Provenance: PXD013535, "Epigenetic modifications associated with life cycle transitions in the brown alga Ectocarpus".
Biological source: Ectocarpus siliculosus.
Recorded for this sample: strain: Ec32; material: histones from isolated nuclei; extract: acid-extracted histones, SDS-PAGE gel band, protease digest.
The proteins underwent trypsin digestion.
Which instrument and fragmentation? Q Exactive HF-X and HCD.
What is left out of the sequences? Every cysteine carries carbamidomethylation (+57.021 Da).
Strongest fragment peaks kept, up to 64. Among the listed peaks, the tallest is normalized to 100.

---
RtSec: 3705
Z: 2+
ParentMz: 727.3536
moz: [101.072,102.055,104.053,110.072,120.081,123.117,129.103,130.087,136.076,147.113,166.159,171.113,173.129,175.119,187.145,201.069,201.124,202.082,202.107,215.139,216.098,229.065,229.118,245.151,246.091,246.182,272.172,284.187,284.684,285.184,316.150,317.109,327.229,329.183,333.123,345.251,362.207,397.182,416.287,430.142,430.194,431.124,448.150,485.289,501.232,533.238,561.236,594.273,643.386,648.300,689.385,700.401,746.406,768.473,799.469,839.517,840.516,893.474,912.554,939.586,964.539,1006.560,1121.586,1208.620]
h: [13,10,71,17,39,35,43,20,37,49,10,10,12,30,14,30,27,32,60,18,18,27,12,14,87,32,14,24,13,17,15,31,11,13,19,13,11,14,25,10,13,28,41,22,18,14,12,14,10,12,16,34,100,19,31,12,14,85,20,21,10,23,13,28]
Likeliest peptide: MNSDLFGGTDAVVK
Confidence in the match: 99%
Precursor mass error: +0.5 ppm
Taxon: Ectocarpus siliculosus
Measured neutral mass: 1452.693 Da
Fragment assignments: 104.05 = imm(M); 120.08 = imm(F); 129.10 = y1-H2O; 130.09 = y1-NH3; 147.11 = y1; 171.11 = int(AV); 201.12 = int(DL-CO); 202.08 = int(NS); 216.10 = int(GGT); 229.07 = b2-NH3; 229.12 = int(DL); 246.09 = b2; 246.18 = y2; 316.15 = int(SDL); 317.11 = int(NSD); 333.12 = b3; 345.25 = y3; 416.29 = y4; 430.14 = b4-H2O; 430.19 = int(NSDL); 431.12 = b4-NH3; 448.15 = b4; 533.24 = a5; 561.24 = b5; 689.39 = y7; 746.41 = y8; 893.47 = y9; 1006.56 = y10; 1121.59 = y11; 1208.62 = y12